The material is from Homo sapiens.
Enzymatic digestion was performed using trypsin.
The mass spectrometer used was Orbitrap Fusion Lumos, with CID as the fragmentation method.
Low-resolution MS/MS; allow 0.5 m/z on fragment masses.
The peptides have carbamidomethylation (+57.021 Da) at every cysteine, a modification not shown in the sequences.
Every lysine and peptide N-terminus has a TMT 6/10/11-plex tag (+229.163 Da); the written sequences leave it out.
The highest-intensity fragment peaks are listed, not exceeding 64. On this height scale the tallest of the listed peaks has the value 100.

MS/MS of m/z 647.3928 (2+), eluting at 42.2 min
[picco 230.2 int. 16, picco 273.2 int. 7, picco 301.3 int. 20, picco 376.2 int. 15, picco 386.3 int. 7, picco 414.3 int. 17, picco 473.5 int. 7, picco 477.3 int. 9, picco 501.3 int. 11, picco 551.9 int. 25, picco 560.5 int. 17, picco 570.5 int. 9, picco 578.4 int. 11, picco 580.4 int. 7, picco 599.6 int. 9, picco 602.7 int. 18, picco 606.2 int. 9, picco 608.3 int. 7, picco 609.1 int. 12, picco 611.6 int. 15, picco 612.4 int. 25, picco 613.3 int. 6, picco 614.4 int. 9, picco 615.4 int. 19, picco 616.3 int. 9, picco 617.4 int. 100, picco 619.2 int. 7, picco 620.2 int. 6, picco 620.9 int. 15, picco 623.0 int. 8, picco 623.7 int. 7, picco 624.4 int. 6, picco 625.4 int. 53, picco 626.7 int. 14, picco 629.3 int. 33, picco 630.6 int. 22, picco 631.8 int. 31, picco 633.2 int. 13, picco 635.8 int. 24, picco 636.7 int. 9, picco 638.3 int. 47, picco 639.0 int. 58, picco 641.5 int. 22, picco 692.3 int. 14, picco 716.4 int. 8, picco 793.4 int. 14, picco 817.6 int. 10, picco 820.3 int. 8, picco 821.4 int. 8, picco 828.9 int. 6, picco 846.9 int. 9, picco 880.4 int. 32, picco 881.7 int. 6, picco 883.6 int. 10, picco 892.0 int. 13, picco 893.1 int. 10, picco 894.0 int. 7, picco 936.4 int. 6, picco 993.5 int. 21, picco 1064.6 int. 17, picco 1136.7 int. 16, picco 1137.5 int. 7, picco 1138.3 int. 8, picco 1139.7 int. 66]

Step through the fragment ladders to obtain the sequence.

Taking the precursor at m/z 647.3928 with its charge of 2+, we get a neutral mass of 1292.771 Da.

y-ion series, C-terminus onward, starting at 19.018 (water plus a proton):
y1 376.2: +357.2 = K(+229.16)
y2 477.3: +101.1 = T
y3 578.4: +101.1 = T
y4 692.3: +113.9 = N
y5 793.4: +101.1 = T
y6 880.4: +87.0 = S
y7 993.5: +113.1 = L/I
Beyond the last y ion, up to the whole peptide (MH+): 300.3 = A with the terminal +229.16

b series (read from the N-terminus; start 1.007, a proton):
b1 301.3: +300.3 = A with the terminal +229.16
b2 414.3: +113.0 = L/I
b3 501.3: +87.0 = S
b5 716.4: +215.1 = a gap (could be N + T, or Q + S, in either order)
b6 817.6: +101.2 = T
MH+ - H2O - last b ion: 458.2 = a gap (could be K(+229.16) + T, in either order)

Sequence matched: ALSTNTTK (theoretical mass 1292.771 Da). The mass differences alone cannot distinguish L from I.

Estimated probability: 0.99
Annotation:
a1	273.2
b1	301.3
y1	376.2
a2	386.3
b2	414.3
y2	477.3
b3	501.3
y3	578.4
prec-H2O(2+)	638.3
y4	692.3
b5	716.4
y5	793.4
b6	817.6
y6	880.4
y7	993.5